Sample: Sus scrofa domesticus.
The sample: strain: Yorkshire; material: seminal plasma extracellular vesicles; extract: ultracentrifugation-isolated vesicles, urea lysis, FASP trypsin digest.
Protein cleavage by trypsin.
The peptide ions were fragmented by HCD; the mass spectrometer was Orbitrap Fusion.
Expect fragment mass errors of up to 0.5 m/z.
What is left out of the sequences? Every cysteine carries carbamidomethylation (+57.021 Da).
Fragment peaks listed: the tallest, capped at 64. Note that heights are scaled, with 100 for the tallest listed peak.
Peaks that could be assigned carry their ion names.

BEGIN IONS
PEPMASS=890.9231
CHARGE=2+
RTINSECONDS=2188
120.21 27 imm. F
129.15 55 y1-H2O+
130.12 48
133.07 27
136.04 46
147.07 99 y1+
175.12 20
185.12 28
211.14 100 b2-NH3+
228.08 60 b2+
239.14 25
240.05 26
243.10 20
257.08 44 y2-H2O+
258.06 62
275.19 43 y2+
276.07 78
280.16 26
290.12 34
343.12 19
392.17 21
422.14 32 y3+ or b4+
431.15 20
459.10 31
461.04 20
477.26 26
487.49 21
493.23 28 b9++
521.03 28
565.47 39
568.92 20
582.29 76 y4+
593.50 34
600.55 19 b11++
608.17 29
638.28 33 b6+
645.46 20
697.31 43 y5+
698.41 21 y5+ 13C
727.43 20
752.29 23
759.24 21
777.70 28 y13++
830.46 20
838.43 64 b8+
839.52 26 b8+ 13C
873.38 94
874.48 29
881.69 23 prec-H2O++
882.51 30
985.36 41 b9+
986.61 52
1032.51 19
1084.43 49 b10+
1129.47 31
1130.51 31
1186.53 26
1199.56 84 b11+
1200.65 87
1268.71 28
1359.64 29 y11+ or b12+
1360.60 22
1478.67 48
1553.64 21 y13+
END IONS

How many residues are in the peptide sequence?
It has 15 residues.

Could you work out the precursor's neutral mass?
1779.832 Da. Working: subtract the proton mass 1.00728 from the m/z, then multiply by 2.

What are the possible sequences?
ARPPSEAEFVDCFQK 0.99

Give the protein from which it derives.
Epidermal growth factor receptor kinase substrate 8-like protein 2 (EPS8L2, A0A5G2QJE4), residues 492 to 506; it is shared, with other genes numbering 1.